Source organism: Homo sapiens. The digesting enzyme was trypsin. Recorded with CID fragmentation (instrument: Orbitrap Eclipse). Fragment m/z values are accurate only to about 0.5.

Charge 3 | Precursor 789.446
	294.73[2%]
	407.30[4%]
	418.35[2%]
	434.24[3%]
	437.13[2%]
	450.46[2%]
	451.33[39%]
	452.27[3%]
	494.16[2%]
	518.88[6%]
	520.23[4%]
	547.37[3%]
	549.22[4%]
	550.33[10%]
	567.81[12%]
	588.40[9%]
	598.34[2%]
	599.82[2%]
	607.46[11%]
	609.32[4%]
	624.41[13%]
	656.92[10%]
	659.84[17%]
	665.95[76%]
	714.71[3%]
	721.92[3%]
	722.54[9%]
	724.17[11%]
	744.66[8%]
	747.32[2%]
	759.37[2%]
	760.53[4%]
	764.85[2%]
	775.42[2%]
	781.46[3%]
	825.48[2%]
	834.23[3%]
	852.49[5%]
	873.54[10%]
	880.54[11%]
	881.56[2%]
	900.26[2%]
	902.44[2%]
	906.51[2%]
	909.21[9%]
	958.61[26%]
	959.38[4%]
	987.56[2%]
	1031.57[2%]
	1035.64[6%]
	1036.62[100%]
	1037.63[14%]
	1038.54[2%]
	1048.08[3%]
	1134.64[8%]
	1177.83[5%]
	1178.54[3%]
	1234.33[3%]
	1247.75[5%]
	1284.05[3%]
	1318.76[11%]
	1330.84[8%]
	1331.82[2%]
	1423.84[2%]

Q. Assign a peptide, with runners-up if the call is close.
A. [+304.2071]-LMPNLYPPETIADGVK[+304.2071] [0.99]

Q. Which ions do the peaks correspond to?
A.
- 418.35: b1
- 451.33: y1
- 452.27: y1 isotope
- 550.33: y2
- 567.81: b7++
- 607.46: y3
- 656.92: y10-H2O++
- 665.95: y10++
- 721.92: b10-H2O++
- 722.54: y4
- 760.53: b4
- 873.54: b5
- 880.54: b13++
- 906.51: y6
- 909.21: b14++
- 958.61: b15++
- 1036.62: b6
- 1037.63: b6 isotope
- 1330.84: y10
- 1331.82: y10 isotope

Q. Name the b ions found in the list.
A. b1, b4, b5, b6, b7, b13, b14 and b15.

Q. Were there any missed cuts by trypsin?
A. None.

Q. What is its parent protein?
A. Serine racemase (SRR, Q9GZT4), residues 226 to 241.